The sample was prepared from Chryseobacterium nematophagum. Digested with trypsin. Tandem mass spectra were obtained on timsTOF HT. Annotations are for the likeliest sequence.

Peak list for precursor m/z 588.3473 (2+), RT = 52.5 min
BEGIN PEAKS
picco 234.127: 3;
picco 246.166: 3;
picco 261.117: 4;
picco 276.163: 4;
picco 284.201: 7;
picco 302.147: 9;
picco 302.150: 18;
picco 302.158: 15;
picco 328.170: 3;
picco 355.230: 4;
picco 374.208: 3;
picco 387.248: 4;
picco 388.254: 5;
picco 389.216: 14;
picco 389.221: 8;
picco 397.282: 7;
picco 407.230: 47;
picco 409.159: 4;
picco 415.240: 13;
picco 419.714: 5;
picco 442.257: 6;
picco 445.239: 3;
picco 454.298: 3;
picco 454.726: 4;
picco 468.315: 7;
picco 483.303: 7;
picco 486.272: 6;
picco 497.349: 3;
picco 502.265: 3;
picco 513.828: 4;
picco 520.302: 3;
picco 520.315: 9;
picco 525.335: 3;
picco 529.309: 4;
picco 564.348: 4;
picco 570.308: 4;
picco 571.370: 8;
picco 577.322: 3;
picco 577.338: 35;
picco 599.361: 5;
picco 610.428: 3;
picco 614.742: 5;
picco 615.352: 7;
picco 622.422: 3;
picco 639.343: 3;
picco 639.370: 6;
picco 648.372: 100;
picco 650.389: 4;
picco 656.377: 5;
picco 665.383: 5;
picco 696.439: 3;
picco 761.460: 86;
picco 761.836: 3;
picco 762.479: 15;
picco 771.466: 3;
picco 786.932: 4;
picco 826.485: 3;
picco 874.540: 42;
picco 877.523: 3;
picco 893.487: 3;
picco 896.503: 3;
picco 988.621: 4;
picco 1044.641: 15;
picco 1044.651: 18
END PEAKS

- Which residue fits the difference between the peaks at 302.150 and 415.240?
  Taking the difference yields 113.090, in agreement with leucine or isoleucine (L/I), residue mass 113.084.

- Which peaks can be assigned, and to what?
  302.150 b3, 374.208 int LPY, 389.221 y3-H2O, 397.282 int GLLL, 407.230 y3, 415.240 b4, 520.315 y4, 577.338 y5, 599.361 b6, 648.372 y6, 656.377 b7, 761.460 y7, 874.540 y8, 1044.641 y10

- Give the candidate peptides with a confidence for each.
  MGLLLAGLPYK
ID confidence: firm